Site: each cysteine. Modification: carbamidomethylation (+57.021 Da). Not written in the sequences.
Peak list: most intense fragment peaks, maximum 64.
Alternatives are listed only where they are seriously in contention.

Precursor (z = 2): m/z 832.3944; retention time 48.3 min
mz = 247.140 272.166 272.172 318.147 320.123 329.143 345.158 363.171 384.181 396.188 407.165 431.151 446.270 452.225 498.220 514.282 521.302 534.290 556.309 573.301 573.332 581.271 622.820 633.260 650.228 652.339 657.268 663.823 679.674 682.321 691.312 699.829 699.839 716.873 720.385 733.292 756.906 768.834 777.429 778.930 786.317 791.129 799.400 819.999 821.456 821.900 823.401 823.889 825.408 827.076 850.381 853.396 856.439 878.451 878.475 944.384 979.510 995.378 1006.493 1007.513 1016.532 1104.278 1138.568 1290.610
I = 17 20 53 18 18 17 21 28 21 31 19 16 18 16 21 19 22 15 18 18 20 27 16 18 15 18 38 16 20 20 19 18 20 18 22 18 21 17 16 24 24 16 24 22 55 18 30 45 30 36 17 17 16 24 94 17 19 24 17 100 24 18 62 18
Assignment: FTNYMEGTFSTIPR
Probability: 0.99
Next best: -
Modifications: none
Chemical formula: C75H110N18O23S
Error: +1.8 ppm
Cleavages seen: 8 of 13
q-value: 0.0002
Source protein: Metalloprotease TldD/E C-terminal domain-containing protein (NEF87_003203, A0ABY6HTS7)
Organism: Candidatus Lokiarchaeum
Residues the ladder does not order: F1-N3, S10-I12, P13-R14
Peaks accounted for: y9 = 1007.513 | y8 = 878.475 | y10 = 1138.568 | y7 = 821.456 | y2 = 272.172 | prec-NH3^2+ = 823.889 | b5 = 657.268 | prec-H2O^2+ = 823.401 | b3 = 363.171 | b6 = 786.317 | b3-H2O = 345.158 | y5 = 573.332 | y5-NH3 = 556.309 | y12-NH3^2+ = 699.829 | b8 = 944.384

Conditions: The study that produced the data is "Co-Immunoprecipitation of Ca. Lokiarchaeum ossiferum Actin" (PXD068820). Biological source: Candidatus Lokiarchaeum ossiferum. Digest: trypsin. MS used: timsTOF HT.